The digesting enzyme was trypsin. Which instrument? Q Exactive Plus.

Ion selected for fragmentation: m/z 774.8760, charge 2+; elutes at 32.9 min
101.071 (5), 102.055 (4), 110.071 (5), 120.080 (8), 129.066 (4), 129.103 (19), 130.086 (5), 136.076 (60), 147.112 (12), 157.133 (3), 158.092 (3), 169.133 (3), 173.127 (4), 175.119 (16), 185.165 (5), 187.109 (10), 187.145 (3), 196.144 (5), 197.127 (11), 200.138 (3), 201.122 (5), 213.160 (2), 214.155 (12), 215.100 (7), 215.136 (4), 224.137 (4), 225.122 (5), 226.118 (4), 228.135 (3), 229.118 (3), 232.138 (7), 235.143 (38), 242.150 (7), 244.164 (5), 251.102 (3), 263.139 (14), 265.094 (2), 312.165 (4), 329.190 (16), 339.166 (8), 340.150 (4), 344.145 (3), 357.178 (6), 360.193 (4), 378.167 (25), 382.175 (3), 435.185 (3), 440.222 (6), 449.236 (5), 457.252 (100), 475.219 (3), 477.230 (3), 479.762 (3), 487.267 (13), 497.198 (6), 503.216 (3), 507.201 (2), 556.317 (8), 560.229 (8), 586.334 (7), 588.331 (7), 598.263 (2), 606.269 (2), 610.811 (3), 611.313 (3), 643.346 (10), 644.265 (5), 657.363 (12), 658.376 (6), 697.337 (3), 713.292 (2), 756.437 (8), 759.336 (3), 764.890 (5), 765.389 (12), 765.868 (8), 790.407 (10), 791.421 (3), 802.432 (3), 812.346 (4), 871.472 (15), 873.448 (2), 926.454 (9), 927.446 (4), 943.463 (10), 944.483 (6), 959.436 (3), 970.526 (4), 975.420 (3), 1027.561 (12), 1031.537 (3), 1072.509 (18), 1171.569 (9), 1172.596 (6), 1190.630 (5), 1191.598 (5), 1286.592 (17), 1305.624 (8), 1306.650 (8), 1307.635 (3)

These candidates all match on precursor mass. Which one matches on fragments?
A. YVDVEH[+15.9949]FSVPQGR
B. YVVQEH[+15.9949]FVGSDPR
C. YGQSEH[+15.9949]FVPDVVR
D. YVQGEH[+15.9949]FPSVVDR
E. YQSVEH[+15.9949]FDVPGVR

Answer: A, YVDVEH[+15.9949]FSVPQGR.

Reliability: strong, 90%
Ions assigned: Q immonium at 101.071, E immonium at 102.055, H immonium at 110.071, F immonium at 120.080, Y immonium at 136.076, y1-NH3 at 158.092, int. VP-CO at 169.133, y1 at 175.119, int. VP at 197.127, int. VE-CO at 201.122, int. VD at 215.100, int. PQ at 226.118, int. VE at 229.118, y2 at 232.138, a2 at 235.143, b2 at 263.139, int. DVE at 344.145, y3 at 360.193, b3 at 378.167, y4-NH3 at 440.222, a4 at 449.236, y4 at 457.252, b4 at 477.230, int. DVEH[+15.9949] at 497.198, y5 at 556.317, b5 at 606.269, y6 at 643.346, b6 at 759.336, precursor-H2O²⁺ at 765.868, y7 at 790.407, y8-NH3 at 926.454, y8 at 943.463, b8-H2O at 975.420, y9 at 1072.509, y10 at 1171.569, y11 at 1286.592